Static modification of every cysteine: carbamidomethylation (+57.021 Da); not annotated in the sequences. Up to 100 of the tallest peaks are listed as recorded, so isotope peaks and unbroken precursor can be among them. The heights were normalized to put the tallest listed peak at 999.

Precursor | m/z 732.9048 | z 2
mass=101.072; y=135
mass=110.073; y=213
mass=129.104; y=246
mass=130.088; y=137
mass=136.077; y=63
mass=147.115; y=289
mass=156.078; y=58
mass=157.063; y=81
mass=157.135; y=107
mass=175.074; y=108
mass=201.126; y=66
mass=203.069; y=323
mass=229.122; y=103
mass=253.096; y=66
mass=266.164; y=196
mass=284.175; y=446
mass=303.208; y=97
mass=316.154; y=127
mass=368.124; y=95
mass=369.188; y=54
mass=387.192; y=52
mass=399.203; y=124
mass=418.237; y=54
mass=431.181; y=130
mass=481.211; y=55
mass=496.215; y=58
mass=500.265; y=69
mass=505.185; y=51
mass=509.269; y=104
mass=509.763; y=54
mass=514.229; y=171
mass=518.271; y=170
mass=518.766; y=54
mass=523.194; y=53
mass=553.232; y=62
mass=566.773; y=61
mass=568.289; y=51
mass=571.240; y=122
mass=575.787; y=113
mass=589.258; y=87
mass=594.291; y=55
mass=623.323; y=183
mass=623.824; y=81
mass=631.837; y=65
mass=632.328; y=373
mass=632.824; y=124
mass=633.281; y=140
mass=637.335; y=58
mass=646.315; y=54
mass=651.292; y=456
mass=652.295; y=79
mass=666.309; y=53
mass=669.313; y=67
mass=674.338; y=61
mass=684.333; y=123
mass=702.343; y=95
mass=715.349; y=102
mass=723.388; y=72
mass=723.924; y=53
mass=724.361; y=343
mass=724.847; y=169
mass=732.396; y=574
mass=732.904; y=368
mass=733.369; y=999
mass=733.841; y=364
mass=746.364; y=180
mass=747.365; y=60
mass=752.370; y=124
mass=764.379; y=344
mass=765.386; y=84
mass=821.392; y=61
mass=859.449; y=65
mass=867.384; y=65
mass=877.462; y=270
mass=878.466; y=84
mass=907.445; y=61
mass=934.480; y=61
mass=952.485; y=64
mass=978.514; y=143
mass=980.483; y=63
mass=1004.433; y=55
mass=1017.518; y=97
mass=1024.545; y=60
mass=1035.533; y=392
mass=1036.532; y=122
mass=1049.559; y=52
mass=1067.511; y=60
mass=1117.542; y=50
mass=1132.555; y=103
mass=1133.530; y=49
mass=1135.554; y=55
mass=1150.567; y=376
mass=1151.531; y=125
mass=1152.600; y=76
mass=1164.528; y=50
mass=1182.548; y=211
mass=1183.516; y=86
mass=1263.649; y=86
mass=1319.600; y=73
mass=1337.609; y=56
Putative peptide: ALQQENHIIDGVK, 99%
Modifications: none; Chemical formula: C63H105N19O21; Calculated monoisotopic mass: 1463.7732 Da; Share of listed intensity explained: 20%; Cleavages seen: 8 of 12; From protein: SRA stem-loop-interacting RNA-binding protein, mitochondrial (SLIRP, Q9GZT3); Neutral mass: 1463.795 Da; Cleavage: one end was not made by the enzyme; Order not shown by the fragments: A1-Q3, E5-N6, G11-V12
Fragment annotation:
ion	m/z
y1	147.115
y3	303.208
y4	418.237
y9	1024.545
y10	1152.600
b6	684.333
b7	821.392
b8	934.480
y1-H2O	129.104
y1-NH3	130.088
y10-NH3	1135.554
y10-NH3++	568.289
y11-NH3	1263.649
y11-H2O++	631.837
y11-NH3++	632.328
b6-H2O	666.309
a2	157.135
precursor++	732.904
Imm-Q	101.072
Imm-H	110.073

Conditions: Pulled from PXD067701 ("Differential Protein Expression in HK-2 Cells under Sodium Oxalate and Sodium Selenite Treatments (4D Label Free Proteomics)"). The origin of the sample is Homo sapiens. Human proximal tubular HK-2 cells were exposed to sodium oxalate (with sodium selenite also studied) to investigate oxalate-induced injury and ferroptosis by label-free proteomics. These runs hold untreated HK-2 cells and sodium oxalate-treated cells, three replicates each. The protease used was trypsin. MS/MS on Q Exactive, fragmentation by HCD.